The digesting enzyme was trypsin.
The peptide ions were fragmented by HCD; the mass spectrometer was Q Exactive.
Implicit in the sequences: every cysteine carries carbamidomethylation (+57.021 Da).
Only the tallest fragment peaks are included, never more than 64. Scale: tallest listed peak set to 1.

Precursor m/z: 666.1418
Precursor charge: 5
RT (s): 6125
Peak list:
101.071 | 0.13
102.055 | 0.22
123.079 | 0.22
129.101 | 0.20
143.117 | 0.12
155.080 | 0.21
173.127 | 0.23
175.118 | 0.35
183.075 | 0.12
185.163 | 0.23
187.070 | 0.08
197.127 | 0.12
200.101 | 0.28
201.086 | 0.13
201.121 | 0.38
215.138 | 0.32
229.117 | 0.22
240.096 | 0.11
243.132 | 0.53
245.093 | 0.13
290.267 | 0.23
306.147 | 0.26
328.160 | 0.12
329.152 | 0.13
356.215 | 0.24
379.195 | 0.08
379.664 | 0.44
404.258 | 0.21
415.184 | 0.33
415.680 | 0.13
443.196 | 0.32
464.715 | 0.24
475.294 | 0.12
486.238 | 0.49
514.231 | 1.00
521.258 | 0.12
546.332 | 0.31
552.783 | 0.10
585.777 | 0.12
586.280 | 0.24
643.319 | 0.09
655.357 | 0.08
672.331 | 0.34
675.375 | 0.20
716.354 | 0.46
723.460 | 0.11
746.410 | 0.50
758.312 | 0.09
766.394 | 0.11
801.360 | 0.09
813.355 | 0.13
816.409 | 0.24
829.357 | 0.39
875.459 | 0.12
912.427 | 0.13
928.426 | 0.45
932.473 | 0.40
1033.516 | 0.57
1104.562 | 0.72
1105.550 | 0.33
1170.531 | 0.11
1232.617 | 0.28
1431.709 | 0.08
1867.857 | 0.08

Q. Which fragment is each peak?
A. 175.118 (y1 +R), 404.258 (y3 +TK), 475.294 (y4 +A), 546.332 (y5 +A), 675.375 (y6 +E), 746.410 (y7 +A), 875.459 (y8 +E), 932.473 (y9 +G), 1033.516 (y10 +T), 1104.562 (y11 +A), 552.783 (y11(2+)), 1232.617 (y12 +Q), 1431.709 (y14 +AQ), 716.354 (y14(2+)), 816.409 (y16(2+) +TV), 329.152 (b3 +RGD), 443.196 (b4 +N), 514.231 (b5 +A), 306.147 (b6(2+) +P), 758.312 (b7 +M(ox)), 379.664 (b7(2+)), 829.357 (b8 +A), 415.184 (b8(2+)), 928.426 (b9 +V), 464.715 (b9(2+)), 521.258 (b10(2+) +I), 585.777 (b11(2+) +E), 672.331 (y13-17(2+)), 486.238 (a5), 801.360 (a8), 173.127 (int(TV-28)), 183.075 (int(EA-18)), 187.070 (int(GE)), 197.127 (int(LT-18)), 200.101 (int(AQ)), 201.086 (int(EA)), 201.121 (int(TV)), 215.138 (int(LT)), 229.117 (int(VE)), 243.132 (int(IE)), 245.093 (int(PM(ox))), 328.160 (int(AQQ)), 356.215 (int(IEL)), 101.071 (Q immonium), 102.055 (E immonium)

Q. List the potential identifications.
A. {"RGDNAPM(ox)AVIELVEALTVAQQATGEAEAATKR": "99%"}

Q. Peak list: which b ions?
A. b3, b4, b5, b6, b7, b8, b9, b10 and b11.

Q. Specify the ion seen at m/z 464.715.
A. The peak at m/z 464.715 is the ion b9(2+), which here means the first 9 residues (RGDNAPMAV), charge 2+.

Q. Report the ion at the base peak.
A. m/z 514.231, ion b5, the first 5 residues (RGDNA), charge 1+.

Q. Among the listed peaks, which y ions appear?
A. y1, y3, y4, y5, y6, y7, y8, y9, y10, y11, y12, y14 and y16.